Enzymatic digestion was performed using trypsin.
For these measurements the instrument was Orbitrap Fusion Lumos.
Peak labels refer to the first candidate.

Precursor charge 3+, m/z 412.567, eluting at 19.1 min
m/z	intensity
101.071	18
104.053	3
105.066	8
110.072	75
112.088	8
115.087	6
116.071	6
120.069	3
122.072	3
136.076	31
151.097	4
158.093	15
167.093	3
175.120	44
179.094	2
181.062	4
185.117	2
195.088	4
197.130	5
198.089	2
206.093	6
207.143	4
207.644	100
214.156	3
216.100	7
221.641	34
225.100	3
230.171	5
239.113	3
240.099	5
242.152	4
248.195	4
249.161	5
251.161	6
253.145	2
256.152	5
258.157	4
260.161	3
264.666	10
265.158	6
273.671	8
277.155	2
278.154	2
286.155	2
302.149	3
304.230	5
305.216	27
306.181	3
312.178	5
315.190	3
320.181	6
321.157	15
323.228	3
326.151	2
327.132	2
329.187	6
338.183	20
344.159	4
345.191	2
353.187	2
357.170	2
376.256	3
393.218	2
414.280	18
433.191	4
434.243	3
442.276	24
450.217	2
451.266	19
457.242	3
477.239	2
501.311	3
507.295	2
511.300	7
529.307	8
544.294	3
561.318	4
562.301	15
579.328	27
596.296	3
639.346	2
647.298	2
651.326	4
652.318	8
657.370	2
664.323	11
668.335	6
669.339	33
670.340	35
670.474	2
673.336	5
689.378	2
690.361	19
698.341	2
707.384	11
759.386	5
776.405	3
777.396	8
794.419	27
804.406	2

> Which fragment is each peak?
y1 at 175.12, y2 at 338.18, y3 at 451.27, y4 at 579.33, y5 at 707.38, y6 at 794.42, b1 at 442.28, b1++ at 221.64, b2 at 529.31, b2++ at 265.16, b3 at 657.37, b3++ at 329.19, b4++ at 393.22, y1-NH3 at 158.09, y2-NH3 at 321.16, y3-NH3 at 434.24, y4-H2O at 561.32, y4-NH3 at 562.30, y5-NH3 at 690.36, y6-H2O at 776.41, y6-NH3 at 777.40, b2-H2O at 511.30, b2-H2O++ at 256.15, b3-H2O++ at 320.18, a1 at 414.28, a2 at 501.31, internal SQ-H2O at 198.09, internal QL-CO at 214.16, internal SQ at 216.10, internal QL at 242.15, internal LY-CO at 249.16, internal LY at 277.16, internal SQQ at 344.16, internal SQQL at 457.24, immonium Q at 101.07, immonium H at 110.07, immonium R-NH3 at 112.09, immonium Y at 136.08, cleaved tag at 305.22

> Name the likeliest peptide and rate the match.
[TMTpro]-HSQQLYR (99%)